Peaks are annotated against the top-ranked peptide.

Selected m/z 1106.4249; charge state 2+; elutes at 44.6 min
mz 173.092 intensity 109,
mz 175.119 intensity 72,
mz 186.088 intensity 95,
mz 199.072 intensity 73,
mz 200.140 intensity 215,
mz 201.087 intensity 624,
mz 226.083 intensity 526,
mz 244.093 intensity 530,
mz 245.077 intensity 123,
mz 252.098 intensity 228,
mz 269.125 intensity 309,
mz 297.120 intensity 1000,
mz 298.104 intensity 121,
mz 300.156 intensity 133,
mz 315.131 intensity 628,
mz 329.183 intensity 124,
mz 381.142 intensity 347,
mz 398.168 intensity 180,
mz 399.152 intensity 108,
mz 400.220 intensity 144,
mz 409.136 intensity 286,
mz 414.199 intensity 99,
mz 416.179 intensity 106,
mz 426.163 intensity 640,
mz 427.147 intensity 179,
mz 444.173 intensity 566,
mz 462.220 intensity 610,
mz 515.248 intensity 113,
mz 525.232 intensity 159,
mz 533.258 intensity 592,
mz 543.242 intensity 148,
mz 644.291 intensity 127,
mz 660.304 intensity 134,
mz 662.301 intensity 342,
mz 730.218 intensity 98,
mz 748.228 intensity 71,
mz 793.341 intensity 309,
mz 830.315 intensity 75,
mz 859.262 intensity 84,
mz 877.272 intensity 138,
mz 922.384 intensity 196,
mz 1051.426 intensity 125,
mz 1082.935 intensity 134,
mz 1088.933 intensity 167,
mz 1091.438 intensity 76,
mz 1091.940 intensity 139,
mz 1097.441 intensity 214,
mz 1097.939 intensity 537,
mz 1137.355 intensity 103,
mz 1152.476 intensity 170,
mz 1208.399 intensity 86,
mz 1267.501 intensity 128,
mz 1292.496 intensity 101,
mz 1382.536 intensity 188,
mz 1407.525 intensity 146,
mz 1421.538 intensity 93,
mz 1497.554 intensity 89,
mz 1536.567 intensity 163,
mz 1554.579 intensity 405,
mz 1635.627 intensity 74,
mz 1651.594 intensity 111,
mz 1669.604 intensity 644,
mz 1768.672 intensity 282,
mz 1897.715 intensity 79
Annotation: 297.120: b3-18, 1669.604: y15, 426.163: b4-18, 315.131: b3, 201.087: int. AE, 462.220: y4, 533.258: y5, 444.173: b4, 244.093: b2, 226.083: b2-18, 1554.579: y14, 662.301: y6, 793.341: y7, 1768.672: y16, 200.140: int. AK, 922.384: y8, 1382.536: y12, 427.147: b4-17, 1152.476: y10, 1536.567: y14-18, 525.232: b5-18, 543.242: b5, 400.220: int. EAKA, 300.156: int. AEV, 1267.501: y11, 644.291: y6-18, 1051.426: y9, 329.183: int. EAK, 245.077: y2-18, 298.104: b3-17, 515.248: y5-18, 1651.594: y15-18, 173.092: int. AE-28, 416.179: a4, 414.199: int. NAEV, 186.088: int. NA, 1497.554: y13, 1897.715: y17, 830.315: b8
Top candidate: ENAEVDGDDDTEEMEAKAED - 0.99
Modified residues: none
Formula: C85H130N22O45S
Theoretical neutral mass: 2210.8281 Da
Error: +3.2 ppm
Explained intensity: 73%
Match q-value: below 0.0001
From protein: Eukaryotic translation initiation factor 2 subunit 1 (Eif2s1, G3H1M4)
Species: Cricetulus griseus
Order taken from the database: E1-N2, K17-D20

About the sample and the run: Species of origin: Cricetulus griseus. Experimental condition: strain: CHO-K1GS (non-antibody producing); material: cell pellet; medium: CD FortiCHO with 4 mM L-glutamine; treatment: cycloheximide before harvest; dose: 100 µg/ml for 5 min; time: 96 h (exponential phase). Proteolysis: trypsin. Peptides were fragmented with HCD and the spectra were recorded on Orbitrap Eclipse.